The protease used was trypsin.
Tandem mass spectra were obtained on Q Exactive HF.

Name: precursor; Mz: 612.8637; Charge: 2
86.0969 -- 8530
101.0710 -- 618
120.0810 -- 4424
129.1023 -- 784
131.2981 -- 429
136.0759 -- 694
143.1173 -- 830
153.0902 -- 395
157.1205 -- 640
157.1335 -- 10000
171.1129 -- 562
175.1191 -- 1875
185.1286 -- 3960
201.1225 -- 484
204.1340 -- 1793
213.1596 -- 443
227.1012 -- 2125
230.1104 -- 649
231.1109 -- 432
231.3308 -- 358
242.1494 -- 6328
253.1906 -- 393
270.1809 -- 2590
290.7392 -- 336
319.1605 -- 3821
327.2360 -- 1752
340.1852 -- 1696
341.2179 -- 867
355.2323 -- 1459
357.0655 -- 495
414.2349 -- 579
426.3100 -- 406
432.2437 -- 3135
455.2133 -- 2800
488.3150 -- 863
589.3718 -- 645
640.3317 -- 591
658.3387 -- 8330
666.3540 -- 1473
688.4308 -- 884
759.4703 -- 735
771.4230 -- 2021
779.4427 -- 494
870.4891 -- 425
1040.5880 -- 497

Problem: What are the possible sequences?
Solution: {"AIGLVIPELS[+27.9949]GK": "90%"}

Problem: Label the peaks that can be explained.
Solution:
- imm L/I, 86.0969
- y1-18, 129.1023
- int IG-28, 143.1173
- a2, 157.1335
- int IG, 171.1129
- b2, 185.1286
- y2, 204.1340
- int LV, 213.1596
- int PE, 227.1012
- b3, 242.1494
- int GLV, 270.1809
- y3, 319.1605
- a4, 327.2360
- int IPE, 340.1852
- b4, 355.2323
- y4-18, 414.2349
- y4, 432.2437
- int PELS[+27.9949], 455.2133
- y6-18, 640.3317
- y6, 658.3387
- y7, 771.4230
- y8, 870.4891
- y10, 1040.5880

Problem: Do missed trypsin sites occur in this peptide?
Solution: No, none.